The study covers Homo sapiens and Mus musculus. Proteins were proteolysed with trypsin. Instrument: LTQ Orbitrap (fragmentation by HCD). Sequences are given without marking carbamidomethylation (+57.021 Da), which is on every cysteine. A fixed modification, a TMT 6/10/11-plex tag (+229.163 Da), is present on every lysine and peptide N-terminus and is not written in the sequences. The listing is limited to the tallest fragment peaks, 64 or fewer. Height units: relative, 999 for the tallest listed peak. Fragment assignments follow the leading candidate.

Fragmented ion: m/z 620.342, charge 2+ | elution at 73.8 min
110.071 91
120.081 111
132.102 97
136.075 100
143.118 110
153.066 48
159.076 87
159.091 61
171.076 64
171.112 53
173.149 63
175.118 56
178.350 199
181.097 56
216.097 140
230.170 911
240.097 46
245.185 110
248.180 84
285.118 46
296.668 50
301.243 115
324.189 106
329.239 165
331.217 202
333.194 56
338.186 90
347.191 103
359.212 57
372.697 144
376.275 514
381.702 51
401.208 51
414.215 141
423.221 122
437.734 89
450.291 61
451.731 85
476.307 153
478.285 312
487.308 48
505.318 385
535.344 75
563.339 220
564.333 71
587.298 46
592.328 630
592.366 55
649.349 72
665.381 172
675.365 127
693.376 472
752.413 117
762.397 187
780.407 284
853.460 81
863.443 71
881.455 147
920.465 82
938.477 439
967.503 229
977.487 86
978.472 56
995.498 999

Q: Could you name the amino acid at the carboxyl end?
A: Leucine or isoleucine (L/I).

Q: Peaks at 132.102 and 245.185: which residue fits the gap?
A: Subtraction gives 113.083, which matches the residue mass of leucine or isoleucine (L/I) (113.084).

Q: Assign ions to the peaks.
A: 995.498 is b8 | 230.170 is intact tag | 592.328 is b3 | 693.376 is b4 | 938.477 is b7 | 478.285 is b2 | 780.407 is b5 | 967.503 is a8 | 331.217 is b1 | 762.397 is y8 | 665.381 is a4 | 881.455 is b6 | 216.097 is int(NT) | 675.365 is b4-H2O | 752.413 is a5 | 120.081 is F immonium | 143.118 is int(GL-CO) | 245.185 is y2 | 132.102 is y1 | 159.076 is int(TG) | 977.487 is b8-H2O | 920.465 is b7-H2O | 853.460 is a6 | 564.333 is a3 | 863.443 is b6-H2O | 450.291 is a2 | 978.472 is b8-NH3 | 171.112 is int(GL)

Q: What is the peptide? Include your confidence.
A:
  TFNTSTGGLL - 0.99